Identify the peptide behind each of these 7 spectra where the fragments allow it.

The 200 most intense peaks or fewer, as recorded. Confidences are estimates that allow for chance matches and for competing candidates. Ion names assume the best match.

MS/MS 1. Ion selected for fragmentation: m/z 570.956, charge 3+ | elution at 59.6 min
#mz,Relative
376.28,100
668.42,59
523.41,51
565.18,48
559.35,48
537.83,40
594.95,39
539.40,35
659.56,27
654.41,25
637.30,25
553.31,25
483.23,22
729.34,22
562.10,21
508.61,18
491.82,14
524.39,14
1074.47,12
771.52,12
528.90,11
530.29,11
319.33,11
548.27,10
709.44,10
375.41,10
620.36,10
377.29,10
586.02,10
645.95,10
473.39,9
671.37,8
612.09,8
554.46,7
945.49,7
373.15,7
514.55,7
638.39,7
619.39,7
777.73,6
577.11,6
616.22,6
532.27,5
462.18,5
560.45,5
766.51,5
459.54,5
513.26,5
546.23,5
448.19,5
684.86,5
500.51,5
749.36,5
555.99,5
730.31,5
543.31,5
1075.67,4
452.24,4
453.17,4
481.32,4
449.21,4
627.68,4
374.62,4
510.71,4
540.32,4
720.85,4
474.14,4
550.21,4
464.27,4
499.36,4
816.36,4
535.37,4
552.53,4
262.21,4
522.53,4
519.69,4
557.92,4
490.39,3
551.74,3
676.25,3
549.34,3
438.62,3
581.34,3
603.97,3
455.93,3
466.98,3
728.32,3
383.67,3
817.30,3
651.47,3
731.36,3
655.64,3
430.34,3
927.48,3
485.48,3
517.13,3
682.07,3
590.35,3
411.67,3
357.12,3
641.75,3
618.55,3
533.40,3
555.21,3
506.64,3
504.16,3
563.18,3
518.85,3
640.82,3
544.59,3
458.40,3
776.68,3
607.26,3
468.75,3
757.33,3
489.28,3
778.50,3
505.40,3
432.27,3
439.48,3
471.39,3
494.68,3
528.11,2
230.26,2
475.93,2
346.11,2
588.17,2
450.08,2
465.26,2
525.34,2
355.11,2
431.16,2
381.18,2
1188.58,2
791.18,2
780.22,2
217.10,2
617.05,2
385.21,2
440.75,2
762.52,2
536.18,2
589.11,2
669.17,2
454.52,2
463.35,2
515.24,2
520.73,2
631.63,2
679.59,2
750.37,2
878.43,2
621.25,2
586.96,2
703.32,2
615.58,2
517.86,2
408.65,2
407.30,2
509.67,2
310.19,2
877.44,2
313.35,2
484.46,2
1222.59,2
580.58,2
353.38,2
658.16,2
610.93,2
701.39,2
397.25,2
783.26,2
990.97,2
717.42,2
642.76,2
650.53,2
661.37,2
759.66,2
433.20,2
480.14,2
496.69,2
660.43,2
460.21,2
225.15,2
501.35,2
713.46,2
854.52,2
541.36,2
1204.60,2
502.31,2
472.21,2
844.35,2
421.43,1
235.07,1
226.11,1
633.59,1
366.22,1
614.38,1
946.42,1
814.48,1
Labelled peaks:
376.28,y1
523.41,y2
637.30,y3
319.33,y3++
766.51,y4
491.82,y6++
548.27,y7++
517.13,b4
616.22,b5
729.34,b6
816.36,b7
945.49,b8
473.39,b8++
1074.47,b9
537.83,b9++
1188.58,b10
594.95,b10++
668.42,b11++
620.36,y3-NH3
539.40,y7-H2O++
528.90,b9-H2O++
586.02,b10-H2O++
659.56,b11-H2O++
483.23,y6-NH3++ or y6-H2O++
565.18,precursor-H2O+++
377.29,y1 iso1
524.39,y2 iso1
617.05,b5 iso1
621.25,y3-NH3 iso1
638.39,y3 iso1
730.31,b6 iso1
946.42,b8 iso1
1075.67,b9 iso1
Peptide: YSHEVLSEENFK(+229.16)
Probability correct: 99%
Modifications: a TMT 6/10/11-plex tag on K12
Backbone bonds with an ion: 8 of 11
Measured neutral mass: 1709.846 Da

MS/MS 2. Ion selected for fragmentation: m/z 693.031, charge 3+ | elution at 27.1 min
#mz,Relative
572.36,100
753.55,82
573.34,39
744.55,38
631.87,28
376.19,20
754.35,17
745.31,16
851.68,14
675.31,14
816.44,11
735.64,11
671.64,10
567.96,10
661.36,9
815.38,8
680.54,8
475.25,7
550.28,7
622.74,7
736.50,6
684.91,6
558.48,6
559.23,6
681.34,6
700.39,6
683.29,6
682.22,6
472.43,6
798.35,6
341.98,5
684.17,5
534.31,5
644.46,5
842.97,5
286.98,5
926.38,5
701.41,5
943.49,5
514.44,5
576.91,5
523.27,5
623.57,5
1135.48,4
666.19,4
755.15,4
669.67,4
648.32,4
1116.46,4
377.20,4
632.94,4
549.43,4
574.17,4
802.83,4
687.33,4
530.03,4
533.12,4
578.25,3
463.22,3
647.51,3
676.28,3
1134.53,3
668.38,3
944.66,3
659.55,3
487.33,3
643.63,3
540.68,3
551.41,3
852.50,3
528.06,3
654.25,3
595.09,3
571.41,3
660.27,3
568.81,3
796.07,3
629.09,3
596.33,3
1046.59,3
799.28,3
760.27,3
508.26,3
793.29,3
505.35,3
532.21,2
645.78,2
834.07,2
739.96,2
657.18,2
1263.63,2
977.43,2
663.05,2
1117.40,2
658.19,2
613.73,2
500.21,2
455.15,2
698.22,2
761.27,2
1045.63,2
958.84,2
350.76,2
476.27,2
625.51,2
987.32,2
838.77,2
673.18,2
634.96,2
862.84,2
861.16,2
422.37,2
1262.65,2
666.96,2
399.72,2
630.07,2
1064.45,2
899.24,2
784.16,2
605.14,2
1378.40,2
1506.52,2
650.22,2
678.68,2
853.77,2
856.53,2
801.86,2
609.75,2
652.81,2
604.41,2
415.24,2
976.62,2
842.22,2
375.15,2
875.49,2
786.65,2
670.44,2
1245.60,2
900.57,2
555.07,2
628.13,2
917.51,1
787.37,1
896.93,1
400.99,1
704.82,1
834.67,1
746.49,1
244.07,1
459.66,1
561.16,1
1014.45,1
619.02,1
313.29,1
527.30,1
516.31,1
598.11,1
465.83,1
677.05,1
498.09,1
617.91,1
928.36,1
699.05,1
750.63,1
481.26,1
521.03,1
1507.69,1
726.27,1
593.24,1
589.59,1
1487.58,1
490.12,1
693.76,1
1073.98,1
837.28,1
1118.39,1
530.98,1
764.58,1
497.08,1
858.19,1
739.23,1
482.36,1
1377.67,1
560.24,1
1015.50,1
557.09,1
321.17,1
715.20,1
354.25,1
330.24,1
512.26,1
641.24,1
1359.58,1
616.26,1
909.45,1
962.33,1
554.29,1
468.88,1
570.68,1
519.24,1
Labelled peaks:
376.19,y1
475.25,y2
572.36,y3
700.39,y4
815.38,y5
943.49,y6
487.33,b2
760.27,b5
1134.53,b9
567.96,b9++
631.87,b10++
753.55,b12++
851.68,b14++
744.55,b12-H2O++
377.20,y1 iso1
476.27,y2 iso1
573.34,y3 iso1
944.66,y6 iso1
Peptide: EK(+229.16)GSETDSAQDQPVK(+229.16)
Probability correct: 99%
Modifications: a TMT 6/10/11-plex tag on K2 and a TMT 6/10/11-plex tag on K15
Backbone bonds with an ion: 8 of 14
Measured neutral mass: 2076.071 Da

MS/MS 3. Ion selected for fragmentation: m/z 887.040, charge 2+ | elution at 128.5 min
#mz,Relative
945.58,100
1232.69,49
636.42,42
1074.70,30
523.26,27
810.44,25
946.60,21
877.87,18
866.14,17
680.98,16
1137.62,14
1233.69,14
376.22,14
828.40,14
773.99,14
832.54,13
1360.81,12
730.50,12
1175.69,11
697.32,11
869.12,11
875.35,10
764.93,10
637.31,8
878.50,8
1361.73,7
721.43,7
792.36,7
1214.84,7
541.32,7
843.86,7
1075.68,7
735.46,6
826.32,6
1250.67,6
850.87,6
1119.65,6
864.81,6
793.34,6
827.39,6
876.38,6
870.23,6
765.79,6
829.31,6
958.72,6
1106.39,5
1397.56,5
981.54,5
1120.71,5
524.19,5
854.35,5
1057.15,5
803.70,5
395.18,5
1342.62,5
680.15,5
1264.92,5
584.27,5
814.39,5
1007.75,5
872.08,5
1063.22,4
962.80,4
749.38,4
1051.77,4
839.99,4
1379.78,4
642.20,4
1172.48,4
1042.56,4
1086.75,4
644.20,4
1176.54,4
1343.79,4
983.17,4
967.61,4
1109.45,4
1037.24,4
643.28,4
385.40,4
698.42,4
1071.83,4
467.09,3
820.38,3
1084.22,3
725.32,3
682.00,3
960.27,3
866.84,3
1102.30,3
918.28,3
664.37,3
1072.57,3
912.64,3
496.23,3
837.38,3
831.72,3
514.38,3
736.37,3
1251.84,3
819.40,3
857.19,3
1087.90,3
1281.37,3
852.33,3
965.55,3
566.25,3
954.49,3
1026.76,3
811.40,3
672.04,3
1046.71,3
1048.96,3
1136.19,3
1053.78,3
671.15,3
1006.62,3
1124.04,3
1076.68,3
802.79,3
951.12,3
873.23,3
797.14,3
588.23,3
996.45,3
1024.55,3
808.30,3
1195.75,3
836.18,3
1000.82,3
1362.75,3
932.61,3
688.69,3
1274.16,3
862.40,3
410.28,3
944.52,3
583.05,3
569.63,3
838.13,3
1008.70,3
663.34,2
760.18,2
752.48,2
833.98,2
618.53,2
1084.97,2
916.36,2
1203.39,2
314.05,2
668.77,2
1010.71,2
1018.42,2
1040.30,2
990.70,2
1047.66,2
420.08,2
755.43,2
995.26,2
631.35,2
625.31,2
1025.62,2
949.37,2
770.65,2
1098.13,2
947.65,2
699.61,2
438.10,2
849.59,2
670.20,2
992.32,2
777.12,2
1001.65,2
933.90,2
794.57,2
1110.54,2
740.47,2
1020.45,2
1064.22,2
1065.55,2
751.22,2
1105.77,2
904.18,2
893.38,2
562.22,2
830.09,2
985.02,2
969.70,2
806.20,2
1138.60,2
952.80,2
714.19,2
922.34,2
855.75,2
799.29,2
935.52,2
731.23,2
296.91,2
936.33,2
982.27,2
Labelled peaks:
376.22,y1
636.42,y3
735.46,y4
945.58,y6
1074.70,y7
1175.69,y8
1232.69,y9
1360.81,y10
680.98,y10++
730.50,y11++
773.99,y12++
541.32,b5
828.40,b8
1137.62,b11
1250.67,b12
764.93,y12-H2O++
810.44,b8-H2O
1119.65,b11-H2O
1379.78,b13-H2O
523.26,b5-H2O or y2
877.87,precursor-H2O++
637.31,y3 iso1
736.37,y4 iso1
829.31,b8 iso1
946.60,y6 iso1
1075.68,y7 iso1
1120.71,b11-H2O iso1
1138.60,b11 iso1
1176.54,y8 iso1
1251.84,b12 iso1
1361.73,y10 iso1
Peptide: ILSVQGTEPLVLFK(+229.16)
Probability correct: 99%
Modifications: a TMT 6/10/11-plex tag on K14
Backbone bonds with an ion: 11 of 13
Measured neutral mass: 1772.065 Da

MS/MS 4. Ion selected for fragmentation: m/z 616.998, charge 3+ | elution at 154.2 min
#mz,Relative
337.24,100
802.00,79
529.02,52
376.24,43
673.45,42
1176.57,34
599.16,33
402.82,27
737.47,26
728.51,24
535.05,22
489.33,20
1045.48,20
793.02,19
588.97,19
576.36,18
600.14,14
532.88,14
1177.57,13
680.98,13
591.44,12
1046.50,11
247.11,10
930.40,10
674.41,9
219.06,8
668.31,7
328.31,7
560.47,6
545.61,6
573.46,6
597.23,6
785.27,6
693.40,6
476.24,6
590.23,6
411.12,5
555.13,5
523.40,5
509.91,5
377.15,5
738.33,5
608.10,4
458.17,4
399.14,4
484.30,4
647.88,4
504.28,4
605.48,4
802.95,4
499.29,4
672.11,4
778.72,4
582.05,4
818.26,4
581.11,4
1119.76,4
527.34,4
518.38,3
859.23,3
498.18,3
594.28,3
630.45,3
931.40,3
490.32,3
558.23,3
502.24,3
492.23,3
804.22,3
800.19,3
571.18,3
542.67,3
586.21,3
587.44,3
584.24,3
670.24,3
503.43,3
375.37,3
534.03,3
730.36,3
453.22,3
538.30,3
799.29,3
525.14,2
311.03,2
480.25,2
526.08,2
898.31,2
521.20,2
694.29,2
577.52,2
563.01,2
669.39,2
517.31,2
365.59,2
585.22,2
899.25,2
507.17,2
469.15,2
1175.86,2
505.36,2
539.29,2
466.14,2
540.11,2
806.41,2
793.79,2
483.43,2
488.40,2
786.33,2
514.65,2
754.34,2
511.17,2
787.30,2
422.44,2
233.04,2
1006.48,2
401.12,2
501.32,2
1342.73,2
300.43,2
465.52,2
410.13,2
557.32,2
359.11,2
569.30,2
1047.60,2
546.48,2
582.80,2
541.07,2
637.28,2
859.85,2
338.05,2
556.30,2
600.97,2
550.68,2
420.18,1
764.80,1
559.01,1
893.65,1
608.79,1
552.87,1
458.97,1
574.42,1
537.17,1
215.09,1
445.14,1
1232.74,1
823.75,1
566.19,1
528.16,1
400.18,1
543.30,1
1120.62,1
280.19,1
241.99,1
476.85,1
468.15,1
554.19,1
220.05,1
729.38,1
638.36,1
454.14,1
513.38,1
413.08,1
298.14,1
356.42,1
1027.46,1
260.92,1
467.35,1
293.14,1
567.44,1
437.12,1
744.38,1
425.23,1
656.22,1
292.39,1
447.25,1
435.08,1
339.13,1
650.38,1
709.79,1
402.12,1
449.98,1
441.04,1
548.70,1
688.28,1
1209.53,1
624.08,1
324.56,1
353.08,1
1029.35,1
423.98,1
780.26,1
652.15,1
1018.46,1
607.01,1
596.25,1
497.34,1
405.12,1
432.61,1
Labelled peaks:
376.24,y1
489.33,y2
576.36,y3
673.45,y4
337.24,y4++
402.82,y5++
476.24,y6++
532.88,y7++
802.00,y11++
247.11,b2
507.17,b4
670.24,b5
785.27,b6
1045.48,b8
1176.57,b9
588.97,b9++
680.98,b11++
737.47,b12++
793.02,y11-H2O++
728.51,b12-H2O++
219.06,a2
377.15,y1 iso1
490.32,y2 iso1
577.52,y3 iso1
674.41,y4 iso1
786.33,b6 iso1
1046.50,b8 iso1
1177.57,b9 iso1
Peptide: FVPYYDLFMPSLK(+229.16)
Probability correct: 80%
Lower-ranked matches: FVPYYDIFMPSLK(+229.16), probability 20%
Measured neutral mass: 1847.972 Da

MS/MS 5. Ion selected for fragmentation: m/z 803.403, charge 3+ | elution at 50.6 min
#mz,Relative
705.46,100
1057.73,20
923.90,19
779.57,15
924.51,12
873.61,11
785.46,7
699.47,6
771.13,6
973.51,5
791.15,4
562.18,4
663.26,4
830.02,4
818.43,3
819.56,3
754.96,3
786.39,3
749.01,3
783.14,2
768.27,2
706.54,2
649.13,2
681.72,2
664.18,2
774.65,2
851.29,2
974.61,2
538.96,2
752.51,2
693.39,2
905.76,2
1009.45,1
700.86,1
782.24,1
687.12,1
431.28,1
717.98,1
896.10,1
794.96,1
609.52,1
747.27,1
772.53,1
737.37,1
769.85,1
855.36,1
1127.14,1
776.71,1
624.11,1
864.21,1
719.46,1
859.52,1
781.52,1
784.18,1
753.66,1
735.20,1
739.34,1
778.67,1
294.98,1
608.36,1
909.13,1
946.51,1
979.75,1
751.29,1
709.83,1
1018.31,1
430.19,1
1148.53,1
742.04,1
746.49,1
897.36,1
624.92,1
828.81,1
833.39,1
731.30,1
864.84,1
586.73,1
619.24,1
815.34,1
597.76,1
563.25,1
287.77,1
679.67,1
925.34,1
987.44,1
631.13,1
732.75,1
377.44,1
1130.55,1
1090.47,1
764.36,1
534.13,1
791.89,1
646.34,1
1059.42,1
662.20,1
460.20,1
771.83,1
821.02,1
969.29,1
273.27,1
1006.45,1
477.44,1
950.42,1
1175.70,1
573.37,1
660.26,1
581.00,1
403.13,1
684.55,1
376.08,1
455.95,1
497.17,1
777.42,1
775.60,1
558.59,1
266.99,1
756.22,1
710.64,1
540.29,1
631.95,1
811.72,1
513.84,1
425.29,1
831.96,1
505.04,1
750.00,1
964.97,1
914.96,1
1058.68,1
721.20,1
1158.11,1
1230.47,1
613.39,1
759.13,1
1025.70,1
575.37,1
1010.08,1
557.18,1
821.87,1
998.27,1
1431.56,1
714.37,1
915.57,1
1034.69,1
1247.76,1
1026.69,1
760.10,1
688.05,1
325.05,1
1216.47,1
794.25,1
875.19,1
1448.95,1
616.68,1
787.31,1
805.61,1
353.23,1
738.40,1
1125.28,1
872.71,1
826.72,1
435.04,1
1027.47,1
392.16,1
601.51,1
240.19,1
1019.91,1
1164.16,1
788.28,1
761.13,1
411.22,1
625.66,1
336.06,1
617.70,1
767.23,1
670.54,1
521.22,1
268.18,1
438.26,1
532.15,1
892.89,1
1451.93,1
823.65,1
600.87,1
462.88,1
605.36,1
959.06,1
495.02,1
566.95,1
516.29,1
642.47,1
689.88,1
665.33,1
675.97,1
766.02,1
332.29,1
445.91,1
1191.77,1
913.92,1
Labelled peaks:
779.57,y12++
830.02,y13++
873.61,y14++
923.90,y15++
1057.73,y18++
705.46,y18+++
562.18,b5
663.26,b6
563.25,b5 iso1
664.18,b6 iso1
Peptide: YMPAVTSTPTVNQHETSTSK(+229.16)
Probability correct: 99%
Modifications: a TMT 6/10/11-plex tag on K20
Backbone bonds with an ion: 5 of 19
Measured neutral mass: 2407.187 Da

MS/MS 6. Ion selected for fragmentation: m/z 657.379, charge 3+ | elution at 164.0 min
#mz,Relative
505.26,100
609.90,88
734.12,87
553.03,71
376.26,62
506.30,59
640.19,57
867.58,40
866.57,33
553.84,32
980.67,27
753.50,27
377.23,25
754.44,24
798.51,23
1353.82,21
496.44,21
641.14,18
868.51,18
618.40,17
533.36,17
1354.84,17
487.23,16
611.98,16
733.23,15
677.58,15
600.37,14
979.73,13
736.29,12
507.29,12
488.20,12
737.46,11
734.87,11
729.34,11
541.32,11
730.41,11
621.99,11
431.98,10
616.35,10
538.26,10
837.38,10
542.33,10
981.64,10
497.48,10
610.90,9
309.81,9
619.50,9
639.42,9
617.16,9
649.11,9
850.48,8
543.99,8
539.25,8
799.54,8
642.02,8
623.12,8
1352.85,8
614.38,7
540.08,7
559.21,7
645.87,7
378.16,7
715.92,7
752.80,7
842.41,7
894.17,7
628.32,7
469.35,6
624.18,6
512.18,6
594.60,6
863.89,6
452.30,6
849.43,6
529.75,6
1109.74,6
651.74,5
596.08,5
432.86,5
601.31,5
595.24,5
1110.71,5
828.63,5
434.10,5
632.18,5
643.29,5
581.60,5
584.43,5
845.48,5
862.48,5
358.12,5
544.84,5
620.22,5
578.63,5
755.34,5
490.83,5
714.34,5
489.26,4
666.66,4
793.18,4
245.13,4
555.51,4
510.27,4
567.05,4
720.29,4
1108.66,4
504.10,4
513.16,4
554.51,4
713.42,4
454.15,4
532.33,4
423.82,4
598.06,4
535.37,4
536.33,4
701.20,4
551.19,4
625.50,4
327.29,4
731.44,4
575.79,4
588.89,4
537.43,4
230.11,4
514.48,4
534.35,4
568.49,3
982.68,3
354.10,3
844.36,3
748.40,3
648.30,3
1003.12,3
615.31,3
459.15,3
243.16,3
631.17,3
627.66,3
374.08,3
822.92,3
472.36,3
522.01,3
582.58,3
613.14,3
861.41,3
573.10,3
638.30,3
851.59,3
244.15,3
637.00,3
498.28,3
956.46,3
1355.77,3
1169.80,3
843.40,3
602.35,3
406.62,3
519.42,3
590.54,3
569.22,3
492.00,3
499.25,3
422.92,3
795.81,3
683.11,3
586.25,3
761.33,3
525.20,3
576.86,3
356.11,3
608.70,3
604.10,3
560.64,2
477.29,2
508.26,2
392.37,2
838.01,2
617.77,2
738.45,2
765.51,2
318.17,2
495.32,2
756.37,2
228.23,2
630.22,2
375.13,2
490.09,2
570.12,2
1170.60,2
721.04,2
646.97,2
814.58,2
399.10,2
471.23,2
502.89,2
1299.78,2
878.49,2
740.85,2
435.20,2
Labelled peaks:
376.26,y1
505.26,y2
618.40,y3
309.81,y3++
862.48,y5
431.98,y5++
496.44,y6++
553.03,y7++
837.38,y12++
541.32,b5
753.50,b7
866.57,b8
979.73,b9
1108.66,b10
600.37,y3-H2O or y8-H2O++
619.50,y3 iso1
Peptide: ALLNEVIILEDELEK(+229.16)
Probability correct: 99%
Modifications: a TMT 6/10/11-plex tag on K15
Backbone bonds with an ion: 9 of 14
Measured neutral mass: 1969.115 Da

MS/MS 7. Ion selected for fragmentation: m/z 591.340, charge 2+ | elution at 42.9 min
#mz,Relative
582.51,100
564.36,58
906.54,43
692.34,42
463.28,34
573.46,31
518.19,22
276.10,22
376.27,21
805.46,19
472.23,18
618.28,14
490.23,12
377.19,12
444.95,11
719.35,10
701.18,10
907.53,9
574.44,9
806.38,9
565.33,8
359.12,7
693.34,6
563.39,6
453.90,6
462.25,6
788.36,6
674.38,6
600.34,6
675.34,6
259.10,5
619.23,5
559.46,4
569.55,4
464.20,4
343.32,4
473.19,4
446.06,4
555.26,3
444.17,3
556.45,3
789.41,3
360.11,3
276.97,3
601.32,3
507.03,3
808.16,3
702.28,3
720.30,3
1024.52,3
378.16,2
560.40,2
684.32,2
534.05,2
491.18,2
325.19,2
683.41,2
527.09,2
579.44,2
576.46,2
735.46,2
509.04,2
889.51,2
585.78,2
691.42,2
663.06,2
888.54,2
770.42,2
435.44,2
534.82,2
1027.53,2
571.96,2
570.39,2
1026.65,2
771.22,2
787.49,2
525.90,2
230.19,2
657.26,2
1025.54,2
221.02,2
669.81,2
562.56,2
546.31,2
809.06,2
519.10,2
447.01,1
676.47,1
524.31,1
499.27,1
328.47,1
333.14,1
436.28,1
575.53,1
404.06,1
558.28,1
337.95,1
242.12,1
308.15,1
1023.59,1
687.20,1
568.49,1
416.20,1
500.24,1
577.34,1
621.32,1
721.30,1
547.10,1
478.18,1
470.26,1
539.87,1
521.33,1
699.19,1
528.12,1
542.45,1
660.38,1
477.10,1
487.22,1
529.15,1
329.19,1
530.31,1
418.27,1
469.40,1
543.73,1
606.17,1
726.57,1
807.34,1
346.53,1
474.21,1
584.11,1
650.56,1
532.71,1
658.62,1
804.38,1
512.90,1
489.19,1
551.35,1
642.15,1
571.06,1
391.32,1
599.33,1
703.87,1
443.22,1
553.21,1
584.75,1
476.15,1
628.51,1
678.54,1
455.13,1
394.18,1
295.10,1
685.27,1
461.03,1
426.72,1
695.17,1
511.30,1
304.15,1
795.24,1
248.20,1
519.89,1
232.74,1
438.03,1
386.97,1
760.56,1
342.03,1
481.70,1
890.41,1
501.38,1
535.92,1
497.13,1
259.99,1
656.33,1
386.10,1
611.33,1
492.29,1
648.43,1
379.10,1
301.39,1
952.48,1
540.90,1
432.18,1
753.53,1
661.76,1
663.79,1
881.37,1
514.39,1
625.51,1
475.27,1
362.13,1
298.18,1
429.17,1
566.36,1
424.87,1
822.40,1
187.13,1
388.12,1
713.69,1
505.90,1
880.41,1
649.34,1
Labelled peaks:
376.27,y1
463.28,y2
564.36,y3
692.34,y4
805.46,y5
906.54,y6
518.19,y7++
276.10,b2
377.19,b3
490.23,b4
618.28,b5
719.35,b6
806.38,b7
674.38,y4-H2O
889.51,y6-NH3
444.95,y6-H2O++
259.10,b2-NH3
359.12,b3-H2O
472.23,b4-H2O
600.34,b5-H2O
462.25,a4
582.51,precursor-H2O++
378.16,b3 iso1
464.20,y2 iso1
491.18,b4 iso1
565.33,y3 iso1
619.23,b5 iso1
693.34,y4 iso1
720.30,b6 iso1
807.34,b7 iso1
890.41,y6-NH3 iso1
907.53,y6 iso1
Peptide: FQTLQTSK(+229.16)
Probability correct: 99%
Modifications: a TMT 6/10/11-plex tag on K8
Backbone bonds with an ion: 7 of 7
Measured neutral mass: 1180.665 Da

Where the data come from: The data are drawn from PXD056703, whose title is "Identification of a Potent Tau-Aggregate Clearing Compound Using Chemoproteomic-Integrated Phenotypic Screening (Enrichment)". The biological source of the sample is Homo sapiens. Sample conditions: strain: SH-SY5Y; material: cell lysate; extract: streptavidin enrichment of probe-labelled proteins. The protease here was trypsin. Peptides were fragmented with CID and the spectra were recorded on Orbitrap Fusion Lumos. Expect fragment mass errors of up to 0.5 m/z.